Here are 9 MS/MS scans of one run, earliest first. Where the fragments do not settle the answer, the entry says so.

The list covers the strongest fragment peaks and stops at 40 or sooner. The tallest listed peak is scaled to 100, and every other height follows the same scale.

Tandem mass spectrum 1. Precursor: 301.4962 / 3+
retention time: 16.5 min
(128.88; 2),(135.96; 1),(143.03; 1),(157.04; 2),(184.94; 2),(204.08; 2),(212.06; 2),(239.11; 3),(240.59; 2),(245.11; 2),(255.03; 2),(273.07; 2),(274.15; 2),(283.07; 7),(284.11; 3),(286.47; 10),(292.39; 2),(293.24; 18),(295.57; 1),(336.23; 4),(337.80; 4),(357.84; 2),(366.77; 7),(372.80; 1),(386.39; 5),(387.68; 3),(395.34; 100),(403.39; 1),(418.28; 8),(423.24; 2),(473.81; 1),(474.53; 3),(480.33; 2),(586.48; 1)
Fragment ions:
204.08,y2 +GK
480.33,y4 +YL
240.59,y4^2
337.80,y5^2 +H[Carbamidomethyl]
395.34,y6^2 or a3
Candidates, best first:
1) IDH[Carbamidomethyl]YLGK	55%
2) [Carbamidomethyl]-IDHYLGK	20%
3) ID[Carbamidomethyl]HYLGK	10%
Localization is not certain.

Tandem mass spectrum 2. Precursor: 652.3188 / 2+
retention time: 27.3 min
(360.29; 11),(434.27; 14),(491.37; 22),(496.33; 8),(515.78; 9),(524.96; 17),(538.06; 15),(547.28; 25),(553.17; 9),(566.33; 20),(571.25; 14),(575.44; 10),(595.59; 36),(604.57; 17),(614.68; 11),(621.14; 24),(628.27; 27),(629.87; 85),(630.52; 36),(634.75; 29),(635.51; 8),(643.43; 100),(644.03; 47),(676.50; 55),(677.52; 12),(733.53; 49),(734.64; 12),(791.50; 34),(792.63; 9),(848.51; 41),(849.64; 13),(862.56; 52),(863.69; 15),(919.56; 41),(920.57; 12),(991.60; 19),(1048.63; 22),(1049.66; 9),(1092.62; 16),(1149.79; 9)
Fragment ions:
360.29,y2 +K[Carbamidomethyl]R
491.37,y3 +M
604.57,y4 +L
733.53,y5 +E
848.51,y6 +D
919.56,y7 +A
1048.63,y8 +E
524.96,y8^2
575.44,y9^2 +T
571.25,b6
643.43,parent-18^2
734.64,y5+i
849.64,y6+i
920.57,y7+i
1049.66,y8+i
Candidates, best first:
1) GPTEADELMK[Carbamidomethyl]R	35%
2) GPTEADE[Carbamidomethyl]LMKR	15%
3) GPTEADELM[Carbamidomethyl]KR	5%
4) [Carbamidomethyl]-GPTEADELMKR	5%
Localization is not certain.

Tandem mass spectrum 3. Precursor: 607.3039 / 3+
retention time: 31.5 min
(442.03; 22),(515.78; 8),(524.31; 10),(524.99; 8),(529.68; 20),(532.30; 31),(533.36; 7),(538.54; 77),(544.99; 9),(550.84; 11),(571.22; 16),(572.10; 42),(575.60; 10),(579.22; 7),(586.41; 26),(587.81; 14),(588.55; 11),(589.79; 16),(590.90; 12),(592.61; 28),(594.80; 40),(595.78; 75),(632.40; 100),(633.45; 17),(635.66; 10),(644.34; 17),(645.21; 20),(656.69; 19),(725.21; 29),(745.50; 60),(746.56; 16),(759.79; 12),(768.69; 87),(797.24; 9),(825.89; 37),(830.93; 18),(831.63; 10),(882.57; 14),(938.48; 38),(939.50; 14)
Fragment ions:
632.40,y6
745.50,y7 +L
882.57,y8 +H
442.03,y8^2
656.69,y12^2
725.21,y13^2 +H
768.69,y14^2 +S
825.89,y15^2 +N
550.84,y15^3
938.48,b8
538.54,b9^2 +H
594.80,b10^2 +L
524.99,y10-18^2
633.45,y6+i
746.56,y7+i
939.50,b8+i
Candidates, best first:
1) [Carbamidomethyl]-LNSHMNALHLGSQANR	75%
2) LNSH[Carbamidomethyl]MNALHLGSQANR	5%
Localization is not certain.

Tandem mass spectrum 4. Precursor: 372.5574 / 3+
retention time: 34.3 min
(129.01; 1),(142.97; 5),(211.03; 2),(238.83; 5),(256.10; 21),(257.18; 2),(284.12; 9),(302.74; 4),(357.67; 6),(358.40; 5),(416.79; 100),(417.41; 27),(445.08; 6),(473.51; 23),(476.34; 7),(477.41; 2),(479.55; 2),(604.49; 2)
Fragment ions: no ion series assigned
Candidates, best first: unknown

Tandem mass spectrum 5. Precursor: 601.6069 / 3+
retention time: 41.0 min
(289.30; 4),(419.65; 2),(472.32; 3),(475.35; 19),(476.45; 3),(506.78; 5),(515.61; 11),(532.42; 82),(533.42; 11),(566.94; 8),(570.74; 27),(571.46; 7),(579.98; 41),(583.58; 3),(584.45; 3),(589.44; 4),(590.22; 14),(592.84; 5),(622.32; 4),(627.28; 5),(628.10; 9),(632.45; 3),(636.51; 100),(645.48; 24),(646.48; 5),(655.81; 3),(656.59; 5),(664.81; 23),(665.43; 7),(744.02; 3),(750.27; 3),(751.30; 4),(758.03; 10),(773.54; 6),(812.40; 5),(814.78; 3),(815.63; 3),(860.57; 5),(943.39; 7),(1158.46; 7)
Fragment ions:
472.32,y7^2
773.54,b6
860.57,b7 +S
566.94,y13-18^3
Candidates, best first:
1) SC[Carbamidomethyl]PQWNSLSTC[Carbamidomethyl]H[Carbamidomethyl]IR	35%

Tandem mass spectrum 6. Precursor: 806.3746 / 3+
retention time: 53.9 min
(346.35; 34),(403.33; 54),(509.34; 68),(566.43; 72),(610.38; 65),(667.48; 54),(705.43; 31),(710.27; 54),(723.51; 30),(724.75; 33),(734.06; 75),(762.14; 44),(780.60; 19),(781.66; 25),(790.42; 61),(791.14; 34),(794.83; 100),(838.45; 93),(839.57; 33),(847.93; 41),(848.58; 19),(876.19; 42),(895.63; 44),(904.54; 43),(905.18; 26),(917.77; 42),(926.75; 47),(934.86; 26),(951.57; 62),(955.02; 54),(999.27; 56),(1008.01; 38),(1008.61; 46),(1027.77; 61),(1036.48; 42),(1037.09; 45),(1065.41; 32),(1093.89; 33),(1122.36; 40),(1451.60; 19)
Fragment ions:
346.35,y3 +GNR
509.34,y4 +Y
610.38,y5 +T
723.51,y6 +L
838.45,y7 +D
951.57,y8 +L
762.14,y13^2
734.06,b12^2
790.42,b13^2 +L
847.93,b14^2 +D
904.54,b15^2 +L
955.02,b16^2 +T
1036.48,b17^2 +Y
1065.41,b18^2 +G
1122.36,b19^2 +N
781.66,b13-18^2
839.57,y7+i
Candidates, best first:
1) K[Carbamidomethyl]PGM[Oxidation]FFNPEESELDLTYGNR	35%
2) [Carbamidomethyl]-KPGM[Oxidation]FFNPEESELDLTYGNR	20%
3) KPGM[Oxidation]FFNPEESELD[Carbamidomethyl]LTYGNR	5%
Localization is not certain.

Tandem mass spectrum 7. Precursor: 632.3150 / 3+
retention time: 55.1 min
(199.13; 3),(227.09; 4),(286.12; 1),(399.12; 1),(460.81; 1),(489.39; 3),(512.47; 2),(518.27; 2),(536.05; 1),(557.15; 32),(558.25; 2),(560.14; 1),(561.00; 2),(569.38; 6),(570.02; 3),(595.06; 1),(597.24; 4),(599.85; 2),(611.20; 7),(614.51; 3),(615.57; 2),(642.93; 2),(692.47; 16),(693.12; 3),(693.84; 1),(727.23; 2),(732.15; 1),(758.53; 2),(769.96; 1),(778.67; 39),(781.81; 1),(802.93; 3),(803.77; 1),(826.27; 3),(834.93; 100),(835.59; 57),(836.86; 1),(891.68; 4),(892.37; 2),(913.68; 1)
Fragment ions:
489.39,y8^2
569.38,y9^2 +C[Carbamidomethyl]
692.47,y11^2 +VF
778.67,y12^2 +D[Carbamidomethyl]
834.93,y13^2 +L
557.15,y13^3
891.68,y14^2 +I
227.09,b2 +LI
611.20,b5 +LD[Carbamidomethyl]V
199.13,a2
Candidates, best first:
1) LILD[Carbamidomethyl]VFC[Carbamidomethyl]GSQM[Oxidation]HFVR	90%
Modified residues: carbamidomethylation on D4, carbamidomethylation on C7 and oxidation on M11 | Chemical formula: C84H131N23O23S2 | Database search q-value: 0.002

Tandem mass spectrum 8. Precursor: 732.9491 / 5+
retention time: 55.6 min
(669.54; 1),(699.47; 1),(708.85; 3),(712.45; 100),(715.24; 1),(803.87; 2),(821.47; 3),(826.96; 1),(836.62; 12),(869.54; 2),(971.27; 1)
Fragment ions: no ion series assigned
Candidates, best first: unassigned

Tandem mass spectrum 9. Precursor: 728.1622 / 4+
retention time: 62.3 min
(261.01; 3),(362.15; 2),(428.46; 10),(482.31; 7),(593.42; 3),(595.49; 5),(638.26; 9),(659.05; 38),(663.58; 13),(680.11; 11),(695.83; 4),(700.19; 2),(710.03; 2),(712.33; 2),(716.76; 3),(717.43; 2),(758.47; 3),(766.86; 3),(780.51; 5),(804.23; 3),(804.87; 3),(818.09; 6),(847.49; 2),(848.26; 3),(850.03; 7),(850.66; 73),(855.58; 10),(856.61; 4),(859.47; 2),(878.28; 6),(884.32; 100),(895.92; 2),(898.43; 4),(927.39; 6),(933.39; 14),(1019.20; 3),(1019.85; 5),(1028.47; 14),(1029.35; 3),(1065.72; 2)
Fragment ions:
482.31,y4
595.49,y5 +I
758.47,y6 +Y
855.58,y7 +P
428.46,y7^2
1065.72,y9 +PI
710.03,y12^2 +KPK
884.32,y22^3
362.15,b3 +IFT
1028.47,b17^2
680.11,b17-18^3
856.61,y7+i
Candidates, best first:
1) IFTPLLHQIELE[Carbamidomethyl]KPKPIPYIYGSR	15%
2) IFTPLLH[Carbamidomethyl]QIELEKPKPIPYIYGSR	5%
3) IFTPLLHQIELEKPK[Carbamidomethyl]PIPYIYGSR	5%
4) IFTPLLHQIELEK[Carbamidomethyl]PKPIPYIYGSR	5%
Localization is not certain.

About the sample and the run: The sample was obtained from Homo sapiens. The proteins were cleaved with trypsin. The mass spectrometer used was LTQ Orbitrap, with CID as the fragmentation method. Low-resolution MS/MS; allow 0.5 m/z on fragment masses.